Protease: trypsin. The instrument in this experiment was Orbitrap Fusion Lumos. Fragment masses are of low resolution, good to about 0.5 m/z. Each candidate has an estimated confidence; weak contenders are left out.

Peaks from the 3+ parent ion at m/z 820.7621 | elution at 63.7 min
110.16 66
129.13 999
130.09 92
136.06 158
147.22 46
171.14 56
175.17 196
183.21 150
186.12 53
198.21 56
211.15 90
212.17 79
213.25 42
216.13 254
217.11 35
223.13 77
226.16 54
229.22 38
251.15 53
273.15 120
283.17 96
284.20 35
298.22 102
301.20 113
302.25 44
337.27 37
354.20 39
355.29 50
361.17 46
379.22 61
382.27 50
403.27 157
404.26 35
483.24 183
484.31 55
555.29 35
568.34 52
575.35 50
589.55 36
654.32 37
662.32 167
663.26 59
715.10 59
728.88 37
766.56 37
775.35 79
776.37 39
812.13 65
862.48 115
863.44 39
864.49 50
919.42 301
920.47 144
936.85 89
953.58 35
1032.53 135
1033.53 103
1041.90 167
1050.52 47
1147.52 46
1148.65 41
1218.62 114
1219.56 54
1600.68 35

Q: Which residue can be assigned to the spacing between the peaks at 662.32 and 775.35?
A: A residue mass of 113.08, that of leucine or isoleucine (L/I), matches the observed gap of 113.03.

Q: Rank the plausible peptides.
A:
1) YSKPISGKPNAVADLGSLSGDLDR: confident

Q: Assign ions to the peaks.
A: 175.17 (y1), 403.27 (y3), 575.35 (y5), 662.32 (y6), 775.35 (y7), 862.48 (y8), 919.42 (y9), 1032.53 (y10), 1147.52 (y11), 1218.62 (y12), 864.49 (y17^2+), 936.85 (y19^2+), 1041.90 (y21^2+), 251.15 (b2), 379.22 (b3), 715.10 (b14^2+), 273.15 (y2-NH3), 361.17 (b3-H2O), 223.13 (a2), 136.06 (Imm-Y), 404.26 (y3 iso1), 663.26 (y6 iso1), 776.37 (y7 iso1), 863.44 (y8 iso1), 920.47 (y9 iso1), 1033.53 (y10 iso1), 1148.65 (y11 iso1), 1219.56 (y12 iso1)

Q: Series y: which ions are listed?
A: y1, y3, y5, y6, y7, y8, y9, y10, y11, y12, y17, y19 and y21.

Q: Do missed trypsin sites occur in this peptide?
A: There are none.